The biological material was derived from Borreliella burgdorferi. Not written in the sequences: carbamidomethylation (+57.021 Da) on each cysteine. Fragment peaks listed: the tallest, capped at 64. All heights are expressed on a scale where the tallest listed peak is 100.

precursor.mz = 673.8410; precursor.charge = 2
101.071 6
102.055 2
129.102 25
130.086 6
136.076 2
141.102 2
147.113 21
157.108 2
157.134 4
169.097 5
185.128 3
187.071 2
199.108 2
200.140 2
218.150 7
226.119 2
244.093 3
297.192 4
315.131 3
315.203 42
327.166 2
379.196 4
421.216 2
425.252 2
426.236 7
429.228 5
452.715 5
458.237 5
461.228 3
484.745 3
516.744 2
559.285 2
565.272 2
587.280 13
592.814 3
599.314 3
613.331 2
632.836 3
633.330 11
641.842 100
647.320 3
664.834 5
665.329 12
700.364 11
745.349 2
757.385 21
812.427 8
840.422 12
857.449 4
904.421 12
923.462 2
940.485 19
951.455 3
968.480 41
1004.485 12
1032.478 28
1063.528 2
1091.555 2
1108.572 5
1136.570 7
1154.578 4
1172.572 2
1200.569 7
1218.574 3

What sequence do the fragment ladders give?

Precursor neutral mass is 1345.667 Da (m/z 673.8410, charge state 2+).

Stepping through the y ions from the C-terminus, beginning from water plus a proton (19.018):
y1 147.113: +128.095 = K
y2 218.150: +71.037 = A
y3 315.203: +97.053 = P
y 647.320: +332.117 = a stretch of undetermined residues
The whole peptide (MH+) lies 699.35 above the last y ion, matching a stretch of undetermined residues

The b series goes from the N-terminus, and its starting value is a proton (1.007):
b 458.237: +457.230 = a stretch of undetermined residues
b 587.280: +129.043 = E
b 700.364: +113.084 = L/I
b 757.385: +57.021 = G
b 904.421: +147.036 = M(+15.99)
b 1032.478: +128.057 = Q
b 1200.569: +168.091 = a gap, perhaps A + P
Last b ion to MH+ minus water: 128.10 = K

These steps get as far as [gap 457.230]ELGM(+15.99)QPAK, leaving the gaps open. Any L could be I.

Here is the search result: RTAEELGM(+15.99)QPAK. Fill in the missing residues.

The gap of 457.230 is RTAE, calculated 457.228.
The peptide's calculated mass is 1345.666 Da.

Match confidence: 99%
Interpreted peaks:
147.113 y1+
218.150 y2+
315.203 y3+
647.320 y6+
458.237 b4+
587.280 b5+
700.364 b6+
757.385 b7+
379.196 b7++
904.421 b8+
452.715 b8++
1032.478 b9+
516.744 b9++
565.272 b10++
1200.569 b11+
129.102 y1-H2O+
130.086 y1-NH3+
200.140 y2-H2O+
297.192 y3-H2O+
425.252 y4-H2O+
426.236 y4-NH3+
1172.572 y11-H2O+
840.422 b8-CH4SO+
968.480 b9-CH4SO+
1136.570 b11-CH4SO+
559.285 a5+
1004.485 a9+
641.842 parent-CH4SO++
664.834 parent-H2O++
665.329 parent-NH3++
101.071 immonium Q
102.055 immonium E